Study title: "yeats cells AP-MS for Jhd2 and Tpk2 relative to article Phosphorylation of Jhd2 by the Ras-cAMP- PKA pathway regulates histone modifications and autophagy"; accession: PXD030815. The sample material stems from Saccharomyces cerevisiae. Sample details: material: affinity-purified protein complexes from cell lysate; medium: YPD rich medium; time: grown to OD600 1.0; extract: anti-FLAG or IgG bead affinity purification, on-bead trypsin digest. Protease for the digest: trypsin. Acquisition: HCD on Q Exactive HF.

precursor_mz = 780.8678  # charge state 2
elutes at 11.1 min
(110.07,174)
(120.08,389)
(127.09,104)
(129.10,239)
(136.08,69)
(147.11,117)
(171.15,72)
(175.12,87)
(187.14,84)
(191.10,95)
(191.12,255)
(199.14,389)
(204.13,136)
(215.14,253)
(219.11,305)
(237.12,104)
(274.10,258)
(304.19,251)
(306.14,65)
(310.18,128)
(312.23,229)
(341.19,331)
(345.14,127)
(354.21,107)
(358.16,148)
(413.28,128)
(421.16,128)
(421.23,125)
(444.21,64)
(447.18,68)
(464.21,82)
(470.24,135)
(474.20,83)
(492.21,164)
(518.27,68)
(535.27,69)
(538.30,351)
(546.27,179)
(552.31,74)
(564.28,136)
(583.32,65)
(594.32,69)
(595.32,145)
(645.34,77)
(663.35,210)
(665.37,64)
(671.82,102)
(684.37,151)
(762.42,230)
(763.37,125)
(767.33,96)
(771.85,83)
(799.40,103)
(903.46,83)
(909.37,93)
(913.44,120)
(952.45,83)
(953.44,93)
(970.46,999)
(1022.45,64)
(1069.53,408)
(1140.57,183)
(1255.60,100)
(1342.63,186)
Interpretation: FASDAVGNDTLEHGK, confident, 99%
Chemical formula: C66H101N19O25
Theoretical neutral mass: 1559.7216 Da
Protein match: NAD-specific glutamate dehydrogenase (GDH2, P33327)
Residues: 148-162
Order not shown by the fragments: F1-A2
Peak identities:
970.46 → y9
1069.53 → y10
120.08 → imm(F)
341.19 → y3
219.11 → b2
274.10 → int. ASD
191.12 → a2
215.14 → int. TL
129.10 → y1-H2O
1342.63 → y13
1140.57 → y11
110.07 → imm(H)
492.21 → b5
684.37 → y6
204.13 → y2
470.24 → y4
345.14 → int. ASDA
913.44 → y8
147.11 → y1
799.40 → y7
671.82 → y13++
1255.60 → y12
953.44 → y9-NH3
187.14 → int. TL-CO
474.20 → b5-H2O
952.45 → y9-H2O
464.21 → a5
535.27 → y10++
583.32 → y5
306.14 → b3
444.21 → int. NDTL